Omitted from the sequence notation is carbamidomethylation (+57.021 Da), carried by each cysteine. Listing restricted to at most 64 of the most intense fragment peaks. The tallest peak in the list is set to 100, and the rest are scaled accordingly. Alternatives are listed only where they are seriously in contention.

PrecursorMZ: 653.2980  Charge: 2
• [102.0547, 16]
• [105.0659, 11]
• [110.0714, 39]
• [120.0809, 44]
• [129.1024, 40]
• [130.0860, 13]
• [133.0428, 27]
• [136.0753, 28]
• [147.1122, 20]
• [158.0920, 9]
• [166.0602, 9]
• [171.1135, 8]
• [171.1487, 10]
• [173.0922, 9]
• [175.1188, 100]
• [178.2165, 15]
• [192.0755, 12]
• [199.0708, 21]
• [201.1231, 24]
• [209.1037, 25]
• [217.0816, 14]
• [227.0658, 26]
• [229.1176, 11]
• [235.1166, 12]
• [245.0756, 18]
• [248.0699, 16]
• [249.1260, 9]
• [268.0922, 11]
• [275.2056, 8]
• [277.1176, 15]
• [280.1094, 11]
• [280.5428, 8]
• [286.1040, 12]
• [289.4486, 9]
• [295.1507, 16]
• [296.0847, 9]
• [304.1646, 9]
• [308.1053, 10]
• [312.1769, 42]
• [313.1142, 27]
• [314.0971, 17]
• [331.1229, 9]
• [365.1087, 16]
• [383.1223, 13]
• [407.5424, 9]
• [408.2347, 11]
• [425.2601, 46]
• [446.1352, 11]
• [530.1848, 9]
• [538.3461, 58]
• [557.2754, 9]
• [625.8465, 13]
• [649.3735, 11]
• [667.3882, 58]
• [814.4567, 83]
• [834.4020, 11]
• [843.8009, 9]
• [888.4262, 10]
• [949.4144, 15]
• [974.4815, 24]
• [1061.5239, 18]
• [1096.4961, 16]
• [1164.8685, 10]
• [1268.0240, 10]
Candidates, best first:
  EDSCFELLHR	high, 99%
Modified residues: only the fixed ones
Chemical formula: C55H84N16O19S
Precursor error: -0.4 ppm
Intensity explained: 58%
Bonds covered: 8 of 9
Neutral mass: 1304.581 Da
Stretches of unproven order: E1-D2
Ion assignments: a_1 102.0547, immonium H 110.0714, immonium F 120.0809, immonium C(cam) 133.0428, y_1-NH3 158.0920, y_1 175.1188, a_2 217.0816, b_2-H2O 227.0658, b_2 245.0756, int SC 248.0699, int FE 277.1176, int CF-CO 280.1094, y_2-NH3 295.1507, int CF 308.1053, y_2 312.1769, b_3-H2O 314.0971, y_3-NH3 408.2347, y_3 425.2601, y_4 538.3461, y_5-H2O 649.3735, y_5 667.3882, y_6 814.4567, y_7 974.4815, y_8 1061.5239

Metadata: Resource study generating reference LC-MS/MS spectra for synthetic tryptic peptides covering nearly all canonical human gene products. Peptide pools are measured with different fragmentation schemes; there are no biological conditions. Recorded for this sample: run type: standard. The technique used to fragment the peptides was HCD. Material: synthetic peptides.